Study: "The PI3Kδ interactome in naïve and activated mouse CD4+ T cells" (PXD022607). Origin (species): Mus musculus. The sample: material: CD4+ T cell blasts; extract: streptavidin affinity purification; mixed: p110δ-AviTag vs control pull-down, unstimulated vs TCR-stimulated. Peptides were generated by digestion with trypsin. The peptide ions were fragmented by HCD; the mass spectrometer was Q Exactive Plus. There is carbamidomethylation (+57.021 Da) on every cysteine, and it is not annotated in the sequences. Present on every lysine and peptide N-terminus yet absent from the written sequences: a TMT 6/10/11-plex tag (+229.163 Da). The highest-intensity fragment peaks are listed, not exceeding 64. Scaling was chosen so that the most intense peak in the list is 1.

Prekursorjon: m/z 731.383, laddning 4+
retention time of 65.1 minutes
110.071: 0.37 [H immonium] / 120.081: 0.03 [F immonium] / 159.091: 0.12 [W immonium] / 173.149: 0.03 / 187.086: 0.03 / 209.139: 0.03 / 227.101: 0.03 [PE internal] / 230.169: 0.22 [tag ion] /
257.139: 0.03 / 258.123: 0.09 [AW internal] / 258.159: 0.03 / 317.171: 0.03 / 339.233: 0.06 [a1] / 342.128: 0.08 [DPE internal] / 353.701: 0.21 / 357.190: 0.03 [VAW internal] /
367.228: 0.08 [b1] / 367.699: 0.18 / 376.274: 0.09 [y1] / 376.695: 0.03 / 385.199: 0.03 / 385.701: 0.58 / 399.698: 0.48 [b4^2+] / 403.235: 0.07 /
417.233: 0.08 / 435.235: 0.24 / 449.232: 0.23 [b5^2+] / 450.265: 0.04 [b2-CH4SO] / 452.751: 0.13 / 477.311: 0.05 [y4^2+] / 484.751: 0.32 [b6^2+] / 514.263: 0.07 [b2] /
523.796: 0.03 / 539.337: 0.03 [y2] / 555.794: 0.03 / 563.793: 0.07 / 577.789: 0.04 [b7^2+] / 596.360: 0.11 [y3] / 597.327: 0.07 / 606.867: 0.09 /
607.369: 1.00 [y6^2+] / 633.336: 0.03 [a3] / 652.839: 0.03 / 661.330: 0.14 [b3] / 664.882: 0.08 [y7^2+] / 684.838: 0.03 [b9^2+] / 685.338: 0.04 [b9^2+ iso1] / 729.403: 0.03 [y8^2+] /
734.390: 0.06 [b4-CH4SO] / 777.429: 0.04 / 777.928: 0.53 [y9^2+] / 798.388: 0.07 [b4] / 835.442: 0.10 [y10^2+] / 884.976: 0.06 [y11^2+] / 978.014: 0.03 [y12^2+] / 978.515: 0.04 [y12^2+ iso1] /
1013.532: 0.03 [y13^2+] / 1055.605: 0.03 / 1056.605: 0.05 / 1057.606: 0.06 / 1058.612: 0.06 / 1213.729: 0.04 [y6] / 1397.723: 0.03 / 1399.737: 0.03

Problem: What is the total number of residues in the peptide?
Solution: Number of residues: 18.

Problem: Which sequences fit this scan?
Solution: HM[Oxidation]FHVAWVDPEDPYKGYK
Posterior probability: 0.99

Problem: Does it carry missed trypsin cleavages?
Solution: 1; cleavage was missed after K15.

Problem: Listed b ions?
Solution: b1, b2, b3, b4, b5, b6, b7 and b9.

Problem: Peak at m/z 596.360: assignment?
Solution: Peak at m/z 596.360, assigned y3: the last 3 residues (GYK), charge 1+.